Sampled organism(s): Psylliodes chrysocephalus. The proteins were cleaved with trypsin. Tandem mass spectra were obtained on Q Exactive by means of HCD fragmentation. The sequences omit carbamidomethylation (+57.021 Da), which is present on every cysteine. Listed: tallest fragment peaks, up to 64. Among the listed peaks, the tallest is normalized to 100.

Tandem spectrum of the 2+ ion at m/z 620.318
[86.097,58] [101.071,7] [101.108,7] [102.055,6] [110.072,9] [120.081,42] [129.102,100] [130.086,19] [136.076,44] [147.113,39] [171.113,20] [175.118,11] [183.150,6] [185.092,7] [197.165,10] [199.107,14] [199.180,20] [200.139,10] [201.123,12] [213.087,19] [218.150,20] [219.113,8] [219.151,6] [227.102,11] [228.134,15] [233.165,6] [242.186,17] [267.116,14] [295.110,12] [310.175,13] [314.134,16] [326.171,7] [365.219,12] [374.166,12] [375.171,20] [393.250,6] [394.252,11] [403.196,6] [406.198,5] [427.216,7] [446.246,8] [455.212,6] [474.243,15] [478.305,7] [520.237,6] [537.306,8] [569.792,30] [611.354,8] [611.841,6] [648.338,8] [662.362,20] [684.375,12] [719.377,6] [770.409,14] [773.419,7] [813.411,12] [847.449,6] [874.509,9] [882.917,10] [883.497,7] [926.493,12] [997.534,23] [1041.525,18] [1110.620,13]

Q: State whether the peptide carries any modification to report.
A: No.

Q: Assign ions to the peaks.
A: 147.113 y(1) | 310.175 y(2) | 537.306 y(5) | 684.375 y(6) | 813.411 y(7) | 926.493 y(8) | 1041.525 y(9) | 569.792 y(10)++ | 199.107 b(2) | 314.134 b(3) | 427.216 b(4) | 129.102 y(1)-H2O | 130.086 y(1)-NH3 | 171.113 a(2) | 228.134 internal GGI | 326.171 internal PDL | 455.212 internal PDLE | 86.097 Imm-L/I | 101.108 Imm-K | 102.055 Imm-E | 120.081 Imm-F | 136.076 Imm-Y

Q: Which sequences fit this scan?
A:
  TPDLEFGGIYK (0.99)

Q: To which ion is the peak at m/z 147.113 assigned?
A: For m/z 147.113, the assignment is y(1): the last residue (K), charge 1+.